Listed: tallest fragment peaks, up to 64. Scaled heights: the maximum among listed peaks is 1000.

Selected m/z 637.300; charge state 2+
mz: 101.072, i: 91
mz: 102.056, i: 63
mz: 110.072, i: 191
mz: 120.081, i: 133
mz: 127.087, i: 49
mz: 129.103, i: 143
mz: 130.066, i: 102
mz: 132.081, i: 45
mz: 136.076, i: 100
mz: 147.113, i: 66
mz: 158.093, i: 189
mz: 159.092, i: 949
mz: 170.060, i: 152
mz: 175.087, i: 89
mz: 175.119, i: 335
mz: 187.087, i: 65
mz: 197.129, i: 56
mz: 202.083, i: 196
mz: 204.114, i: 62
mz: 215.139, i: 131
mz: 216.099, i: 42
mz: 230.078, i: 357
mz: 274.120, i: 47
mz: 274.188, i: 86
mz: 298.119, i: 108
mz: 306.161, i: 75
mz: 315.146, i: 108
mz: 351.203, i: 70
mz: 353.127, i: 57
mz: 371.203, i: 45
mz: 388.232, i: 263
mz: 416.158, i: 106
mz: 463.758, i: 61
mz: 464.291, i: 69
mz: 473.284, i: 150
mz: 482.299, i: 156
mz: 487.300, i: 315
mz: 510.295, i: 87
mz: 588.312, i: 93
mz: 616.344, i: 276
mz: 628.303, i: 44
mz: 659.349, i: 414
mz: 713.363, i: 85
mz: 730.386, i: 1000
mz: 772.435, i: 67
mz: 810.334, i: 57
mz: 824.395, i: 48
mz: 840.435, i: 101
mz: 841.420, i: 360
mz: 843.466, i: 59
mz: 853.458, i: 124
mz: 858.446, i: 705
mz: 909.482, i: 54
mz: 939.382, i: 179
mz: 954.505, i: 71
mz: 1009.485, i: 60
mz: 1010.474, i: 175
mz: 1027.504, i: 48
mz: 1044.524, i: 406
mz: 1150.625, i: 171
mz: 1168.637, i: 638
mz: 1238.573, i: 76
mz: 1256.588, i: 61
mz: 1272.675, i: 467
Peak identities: 730.386 is y(6) | 159.092 is immonium W | 858.446 is y(7) | 1044.524 is y(8) | 841.420 is y(7)-NH3 | 230.078 is b(2) | 175.119 is y(1) | 487.300 is y(4) | 616.344 is y(5) | 388.232 is y(3) | 202.083 is a(2) | 158.093 is y(1)-NH3 | 315.146 is internal-WQ | 416.158 is b(3) | 840.435 is y(7)-H2O | 101.072 is immonium Q | 274.188 is y(2) | 713.363 is y(6)-NH3 | 102.056 is immonium E | 1027.504 is y(8)-NH3 | 371.203 is y(3)-NH3
Possible peptides:
1) (cam)-GDWQNEVNVR, 60%
2) GD(cam)WQNEVNVR, 15%

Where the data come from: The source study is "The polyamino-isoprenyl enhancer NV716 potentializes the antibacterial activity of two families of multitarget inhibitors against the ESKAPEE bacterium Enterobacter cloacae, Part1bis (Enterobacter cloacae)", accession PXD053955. Sample organism: Enterobacter cloacae. Recorded for this sample: strain: ATCC 23355; material: cell lysate; extract: streptavidin enrichment of click-labelled proteins. Proteins were digested with trypsin. For these measurements the instrument was Q Exactive Plus. The software merged each recognised isotope cluster into one peak at charge 1.